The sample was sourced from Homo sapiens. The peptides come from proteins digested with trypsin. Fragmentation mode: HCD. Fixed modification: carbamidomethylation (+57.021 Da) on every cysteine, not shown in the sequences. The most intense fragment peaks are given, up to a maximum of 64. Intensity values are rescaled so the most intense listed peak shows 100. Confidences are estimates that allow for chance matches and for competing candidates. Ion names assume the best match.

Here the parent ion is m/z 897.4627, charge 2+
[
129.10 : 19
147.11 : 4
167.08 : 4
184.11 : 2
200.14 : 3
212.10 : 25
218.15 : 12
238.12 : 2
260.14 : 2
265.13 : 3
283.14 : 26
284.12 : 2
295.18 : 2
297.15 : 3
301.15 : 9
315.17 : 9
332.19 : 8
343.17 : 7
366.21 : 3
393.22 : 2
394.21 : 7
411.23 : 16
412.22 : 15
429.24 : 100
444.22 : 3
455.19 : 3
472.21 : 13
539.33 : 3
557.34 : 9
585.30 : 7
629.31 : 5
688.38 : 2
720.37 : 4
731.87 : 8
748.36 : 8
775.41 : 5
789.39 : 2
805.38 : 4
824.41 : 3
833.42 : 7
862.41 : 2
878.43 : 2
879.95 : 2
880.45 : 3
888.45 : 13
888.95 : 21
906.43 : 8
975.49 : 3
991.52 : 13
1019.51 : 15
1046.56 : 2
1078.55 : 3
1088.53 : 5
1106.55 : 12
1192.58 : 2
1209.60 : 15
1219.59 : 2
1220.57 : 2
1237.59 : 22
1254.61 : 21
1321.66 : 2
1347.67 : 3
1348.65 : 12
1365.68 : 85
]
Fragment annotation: 129.10 y(1)-H2O, 147.11 y(1), 184.11 int(PN-CO), 200.14 y(2)-H2O, 212.10 int(PN), 218.15 y(2), 260.14 int(MK), 283.14 int(PNA), 315.17 y(3)-NH3, 332.19 y(3), 343.17 b(3), 411.23 y(4)-H2O, 412.22 y(4)-NH3, 429.24 y(4), 444.22 a(4), 455.19 b(4)-NH3, 472.21 b(4), 557.34 y(5), 585.30 b(5), 688.38 y(6), 720.37 a(6), 731.87 b(13)²⁺, 748.36 b(6), 775.41 y(7), 805.38 b(7), 824.41 b(15)²⁺, 878.43 a(8), 888.45 parent-H2O²⁺, 888.95 parent-NH3²⁺, 906.43 b(8), 991.52 a(9), 1019.51 b(9), 1046.56 y(10), 1078.55 a(10), 1088.53 b(10)-H2O, 1106.55 b(10), 1209.60 a(11), 1220.57 b(11)-NH3, 1237.59 b(11), 1347.67 b(12)-H2O, 1348.65 b(12)-NH3, 1365.68 b(12)
First choice: RGEEIYGTISMKPNAK
How sure: near certain, 99%
Elemental formula: C77H128N22O25S | Precursor error: -1.9 ppm | Bond coverage: 13 of 15 | Organism: Homo sapiens | Neutral mass: 1792.911 Da | Residues whose order the peaks leave open: R1-E3